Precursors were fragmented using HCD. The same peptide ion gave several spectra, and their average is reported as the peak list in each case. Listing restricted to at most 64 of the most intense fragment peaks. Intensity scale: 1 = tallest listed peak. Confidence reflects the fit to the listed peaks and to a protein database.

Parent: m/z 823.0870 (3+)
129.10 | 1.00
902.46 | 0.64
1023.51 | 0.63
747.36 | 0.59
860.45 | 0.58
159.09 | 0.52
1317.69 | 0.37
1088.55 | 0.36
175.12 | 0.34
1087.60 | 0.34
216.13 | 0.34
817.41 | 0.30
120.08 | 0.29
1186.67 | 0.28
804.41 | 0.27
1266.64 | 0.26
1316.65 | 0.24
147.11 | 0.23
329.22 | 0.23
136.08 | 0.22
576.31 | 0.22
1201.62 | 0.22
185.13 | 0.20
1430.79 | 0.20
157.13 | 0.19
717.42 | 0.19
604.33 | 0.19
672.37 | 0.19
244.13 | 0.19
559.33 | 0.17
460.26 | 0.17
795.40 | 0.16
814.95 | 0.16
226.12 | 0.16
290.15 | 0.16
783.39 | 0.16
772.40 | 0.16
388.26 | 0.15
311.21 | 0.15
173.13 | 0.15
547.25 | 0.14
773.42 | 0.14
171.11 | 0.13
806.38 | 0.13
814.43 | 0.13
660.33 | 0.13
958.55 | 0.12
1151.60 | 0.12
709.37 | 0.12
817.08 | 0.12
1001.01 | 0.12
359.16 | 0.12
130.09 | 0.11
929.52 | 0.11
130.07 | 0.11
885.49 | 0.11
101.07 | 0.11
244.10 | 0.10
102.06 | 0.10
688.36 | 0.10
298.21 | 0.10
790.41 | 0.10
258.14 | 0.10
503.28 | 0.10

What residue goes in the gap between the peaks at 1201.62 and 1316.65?
The residue matching the gap of 115.03 is aspartate (D), residue mass 115.03.

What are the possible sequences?
  RSDITVTEWLDKYISIQEDR [near certain]

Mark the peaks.
175.12 is y1, 290.15 is y2, 547.25 is y4, 660.33 is y5, 747.36 is y6, 860.45 is y7, 1023.51 is y8, 1151.60 is y9, 576.31 is y9++, 1266.64 is y10, 783.39 is y12++, 672.37 is b6, 773.42 is b7, 902.46 is b8, 1201.62 is b10, 1316.65 is b11, 804.41 is b13++, 795.40 is b13-H2O++, 817.08 is precursor-H2O+++, 817.41 is precursor-NH3+++, 216.13 is int. DK-CO, 244.13 is int. DK, 101.07 is immonium Q, 102.06 is immonium E, 136.08 is immonium Y, 159.09 is immonium W

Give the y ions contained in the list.
y1, y2, y4, y5, y6, y7, y8, y9, y10 and y12.